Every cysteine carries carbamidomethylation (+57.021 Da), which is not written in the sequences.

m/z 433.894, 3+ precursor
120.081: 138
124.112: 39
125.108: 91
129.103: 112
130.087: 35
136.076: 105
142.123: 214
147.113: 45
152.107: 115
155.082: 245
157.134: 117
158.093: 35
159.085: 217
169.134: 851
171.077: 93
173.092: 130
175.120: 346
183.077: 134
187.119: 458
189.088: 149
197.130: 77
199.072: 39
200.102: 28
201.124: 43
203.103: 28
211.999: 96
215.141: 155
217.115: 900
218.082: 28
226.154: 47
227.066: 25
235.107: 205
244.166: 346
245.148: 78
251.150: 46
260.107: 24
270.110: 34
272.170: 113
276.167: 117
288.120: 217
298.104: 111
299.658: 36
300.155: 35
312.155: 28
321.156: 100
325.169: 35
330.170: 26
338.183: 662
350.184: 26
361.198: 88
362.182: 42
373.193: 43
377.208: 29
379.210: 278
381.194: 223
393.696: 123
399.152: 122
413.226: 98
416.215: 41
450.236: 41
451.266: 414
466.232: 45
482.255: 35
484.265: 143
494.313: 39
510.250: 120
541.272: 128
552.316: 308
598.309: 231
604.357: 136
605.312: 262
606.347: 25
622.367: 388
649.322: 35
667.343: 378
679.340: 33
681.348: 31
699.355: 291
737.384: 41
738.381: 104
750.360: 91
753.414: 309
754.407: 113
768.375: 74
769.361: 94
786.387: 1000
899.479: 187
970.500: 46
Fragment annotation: 175.120 is y1 +R; 276.167 is y2 +T; 413.226 is y3 +H; 484.265 is y4 +A; 598.309 is y5 +N; 299.658 is y5++; 699.355 is y6 +T; 350.184 is y6++; 786.387 is y7 +S; 393.696 is y7++; 899.479 is y8 +L; 450.236 is y8++; 970.500 is y9 +A; 215.141 is b2 +LT; 330.170 is b3 +D; 158.093 is y1-NH3; 681.348 is y6-H2O; 768.375 is y7-H2O; 769.361 is y7-NH3; 197.130 is b2-H2O; 312.155 is b3-H2O; 270.110 is TDA-H2O internal; 288.120 is TDA internal; 300.155 is DAL internal; 416.215 is LSTN internal
Candidates: {"LTDALSTNAHTR": "99%"}
Mods: none; Elemental formula: C53H90N18O20; Calculated mass: 1298.6579 Da; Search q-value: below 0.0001; From protein: Processing protease (BruAb1_0505, Q57EN8); Location: 415-426; Taxon: Brucella abortus
Probable second peptide in the scan: EADTIYR, charge 2, m/z 434.22; its peaks: 338.183 is y2; 451.266 is y3; 552.316 is y4; 667.343 is y5; 738.381 is y6

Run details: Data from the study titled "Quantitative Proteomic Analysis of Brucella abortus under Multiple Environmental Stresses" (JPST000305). Organism(s): Brucella abortus. Brucella abortus was exposed for 3 h to seven single stresses (serum, nutrient starvation, acid/heat/salt/osmotic, peroxide/nitric oxide, oxygen deficiency, iron limitation, polymyxin B) and a combined multi-stress, then compared with a control grown in tryptic soy broth. Label-free proteomics quantified the proteome changes, with two biological and two technical replicates per condition. Experimental condition: strain: 104-M; material: cells. Digestion of the proteins employed trypsin. MS used: Q Exactive.